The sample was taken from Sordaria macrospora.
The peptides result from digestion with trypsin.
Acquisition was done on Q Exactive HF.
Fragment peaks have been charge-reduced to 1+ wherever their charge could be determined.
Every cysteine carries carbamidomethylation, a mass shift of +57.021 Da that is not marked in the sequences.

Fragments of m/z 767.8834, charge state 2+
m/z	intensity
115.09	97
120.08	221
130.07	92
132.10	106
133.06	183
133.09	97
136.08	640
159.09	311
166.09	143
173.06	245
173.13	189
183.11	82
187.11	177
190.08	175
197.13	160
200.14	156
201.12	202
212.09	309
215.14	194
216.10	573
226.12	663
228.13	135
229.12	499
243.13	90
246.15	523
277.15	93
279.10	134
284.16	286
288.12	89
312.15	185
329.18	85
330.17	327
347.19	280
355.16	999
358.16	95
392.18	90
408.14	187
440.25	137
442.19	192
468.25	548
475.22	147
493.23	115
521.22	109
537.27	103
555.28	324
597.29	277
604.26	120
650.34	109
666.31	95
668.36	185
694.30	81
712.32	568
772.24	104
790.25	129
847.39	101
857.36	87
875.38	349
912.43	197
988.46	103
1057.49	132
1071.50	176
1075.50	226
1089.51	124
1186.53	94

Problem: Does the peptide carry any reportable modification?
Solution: Negative.

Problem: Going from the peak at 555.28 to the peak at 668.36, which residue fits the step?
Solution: The two peaks differ by 113.08; this matches leucine or isoleucine (L/I), residue mass 113.08.

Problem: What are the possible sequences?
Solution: LSPQEIEDYLTNL
Chance of being right: 99%

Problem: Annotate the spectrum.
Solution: y1 132.10 | Y immonium 136.08 | a2 173.13 | b2-18 183.11 | b2 201.12 | y2-18 228.13 | y2-17 229.12 | y2 246.15 | y3-18 329.18 | y3-17 330.17 | y3 347.19 | PQE internal 355.16 | IED internal 358.16 | DYL internal 392.18 | EDY internal 408.14 | SPQE internal 442.19 | PQEI internal 468.25 | DYLT internal 493.23 | IEDY internal 521.22 | b5-18 537.27 | b5 555.28 | PQEIE internal 597.29 | b6 668.36 | PQEIED internal 712.32 | b8 912.43 | b9-18 1057.49 | b9 1075.50

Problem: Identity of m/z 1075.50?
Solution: The peak at m/z 1075.50 belongs to b9, i.e. the first 9 residues (LSPQEIEDY), charge 1+.

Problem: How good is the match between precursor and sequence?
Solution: The error is -2.6 ppm relative to the theoretical m/z of 767.8854.

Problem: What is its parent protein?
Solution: Proteasome subunit alpha type (SMACR_06755, A0A8S8ZT95), residues 274 to 286.

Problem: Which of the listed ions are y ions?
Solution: y1, y2 and y3.